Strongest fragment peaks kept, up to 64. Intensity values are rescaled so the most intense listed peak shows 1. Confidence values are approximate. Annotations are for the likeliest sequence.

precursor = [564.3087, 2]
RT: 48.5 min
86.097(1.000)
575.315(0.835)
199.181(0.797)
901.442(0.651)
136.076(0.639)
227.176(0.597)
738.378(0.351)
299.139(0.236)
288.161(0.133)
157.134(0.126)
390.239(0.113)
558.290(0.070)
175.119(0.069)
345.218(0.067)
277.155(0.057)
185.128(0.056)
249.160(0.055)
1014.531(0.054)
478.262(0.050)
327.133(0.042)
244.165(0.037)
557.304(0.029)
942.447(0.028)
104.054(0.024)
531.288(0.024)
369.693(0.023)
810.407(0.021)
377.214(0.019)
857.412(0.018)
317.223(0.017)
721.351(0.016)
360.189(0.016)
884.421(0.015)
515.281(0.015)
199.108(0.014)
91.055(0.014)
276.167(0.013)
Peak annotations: imm L/I 86.097, imm Y 136.076, y1 175.119, int(PT) 199.108, a2 199.181, b2 227.176, int(LY-CO) 249.160, y2 276.167, int(LY) 277.155, y5²⁺ 288.161, int(YY-CO) 299.139, int(YY) 327.133, y3-NH3 360.189, y6²⁺ 369.693, y3 377.214, b3 390.239, y4 478.262, y5-H2O 557.304, y5-NH3 558.290, y5 575.315, y6-NH3 721.351, y6 738.378, y7-NH3 884.421, y7 901.442, y8 1014.531
Leading candidate: LLYYPTTTR (99%)
PTMs: none
Formula: C53H82N12O15
Theoretical neutral mass: 1126.6023 Da
Precursor mass error: +0.5 ppm
Bonds covered: 8 of 8

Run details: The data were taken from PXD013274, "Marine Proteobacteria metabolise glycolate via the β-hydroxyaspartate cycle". Sample species: Paracoccus denitrificans PD1222. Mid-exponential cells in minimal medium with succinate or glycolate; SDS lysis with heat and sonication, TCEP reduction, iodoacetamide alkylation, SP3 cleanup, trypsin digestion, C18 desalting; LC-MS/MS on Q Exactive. The sample: strain: PD1222; material: cells; time: mid-exponential phase; extract: SDS lysate, tryptic peptides (SP3). The proteins were cleaved with trypsin. Instrument | Q Exactive.